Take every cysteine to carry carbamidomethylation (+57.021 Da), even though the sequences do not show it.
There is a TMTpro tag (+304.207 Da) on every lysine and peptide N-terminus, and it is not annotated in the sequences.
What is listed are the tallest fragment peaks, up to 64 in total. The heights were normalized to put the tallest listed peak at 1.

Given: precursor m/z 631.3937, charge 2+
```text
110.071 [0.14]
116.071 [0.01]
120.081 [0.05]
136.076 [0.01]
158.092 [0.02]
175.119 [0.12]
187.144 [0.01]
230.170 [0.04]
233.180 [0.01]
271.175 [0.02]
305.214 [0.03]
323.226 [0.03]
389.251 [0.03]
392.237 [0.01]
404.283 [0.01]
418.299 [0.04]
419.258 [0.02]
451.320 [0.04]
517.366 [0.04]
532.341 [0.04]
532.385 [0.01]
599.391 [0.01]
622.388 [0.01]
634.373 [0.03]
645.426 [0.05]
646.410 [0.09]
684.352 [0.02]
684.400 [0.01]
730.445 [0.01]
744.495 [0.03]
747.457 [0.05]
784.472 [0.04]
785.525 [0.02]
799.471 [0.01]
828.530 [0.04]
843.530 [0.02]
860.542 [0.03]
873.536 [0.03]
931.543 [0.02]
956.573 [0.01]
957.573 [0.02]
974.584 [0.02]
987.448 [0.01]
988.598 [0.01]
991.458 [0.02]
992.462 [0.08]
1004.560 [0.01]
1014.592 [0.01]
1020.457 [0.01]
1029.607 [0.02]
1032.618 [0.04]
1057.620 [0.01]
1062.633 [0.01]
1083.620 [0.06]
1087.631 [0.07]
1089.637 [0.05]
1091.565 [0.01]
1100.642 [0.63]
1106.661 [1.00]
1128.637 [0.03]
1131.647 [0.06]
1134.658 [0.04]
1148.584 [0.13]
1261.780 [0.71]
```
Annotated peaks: 175.119 is y1, 389.251 is y3, 730.445 is y6, 843.530 is y7, 419.258 is b1, 532.341 is b2, 645.426 is b3, 744.495 is b4, 873.536 is b5, 974.584 is b6, 158.092 is y1-NH3, 271.175 is y2-NH3, 956.573 is b6-H2O, 622.388 is p-H2O++, 1261.780 is p, 305.214 is cleaved tag
Best match: NLLVETIR (very likely)
Modified residues: only the fixed ones | Calculated monoisotopic mass: 1260.7726 Da | Mass error: +0.2 ppm | Backbone bonds with an ion: 7 of 7 | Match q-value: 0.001 | Organism: Rattus norvegicus | Observed mass: 1260.773 Da

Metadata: The specimen is from Rattus norvegicus. Recorded for this sample: material: hippocampus; time: young adult (8 weeks old at start); tmt mix: ethanol gavage and water gavage rats; fraction: 7. The digest was prepared with trypsin. The peptides were measured on Q Exactive HF.